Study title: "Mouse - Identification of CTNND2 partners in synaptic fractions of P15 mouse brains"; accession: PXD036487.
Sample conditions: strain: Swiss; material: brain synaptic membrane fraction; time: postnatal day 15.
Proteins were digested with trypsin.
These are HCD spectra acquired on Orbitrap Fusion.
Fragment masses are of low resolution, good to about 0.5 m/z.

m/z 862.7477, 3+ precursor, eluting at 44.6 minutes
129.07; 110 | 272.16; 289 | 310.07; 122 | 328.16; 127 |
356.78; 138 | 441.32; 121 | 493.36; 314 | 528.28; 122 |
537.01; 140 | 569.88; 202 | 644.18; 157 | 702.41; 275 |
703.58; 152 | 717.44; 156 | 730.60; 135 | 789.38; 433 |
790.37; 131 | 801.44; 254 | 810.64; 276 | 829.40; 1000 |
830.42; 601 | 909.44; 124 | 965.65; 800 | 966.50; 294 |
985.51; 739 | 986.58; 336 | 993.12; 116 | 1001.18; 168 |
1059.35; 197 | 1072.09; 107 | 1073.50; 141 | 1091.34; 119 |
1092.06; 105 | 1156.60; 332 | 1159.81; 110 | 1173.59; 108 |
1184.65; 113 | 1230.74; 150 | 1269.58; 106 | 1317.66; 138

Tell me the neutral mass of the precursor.
It is 2585.221 Da, since (m/z − 1.00728) × 3 gives that value.

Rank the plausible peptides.
RDDGQASVPTEISGTSPVSPNTQDK
Estimated probability: 99%

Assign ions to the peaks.
829.40 (b(8)), 985.51 (y(9)), 830.42 (b(8) 13C), 789.38 (y(7)), 986.58 (y(9) 13C), 1156.60 (b(11)), 493.36 (y(9)++), 272.16 (b(2)), 702.41 (y(6)), 801.44 (b(16)++ or a(8)), 703.58 (y(6) 13C), 1230.74 (y(12)), 537.01 (y(10)++), 1317.66 (y(13)), 790.37 (y(7) 13C), 909.44 (b(9)-NH3), 129.07 (a(1) or y(1)-H2O), 1173.59 (y(11)), 1072.09 (y(21)++), 1269.58 (b(12))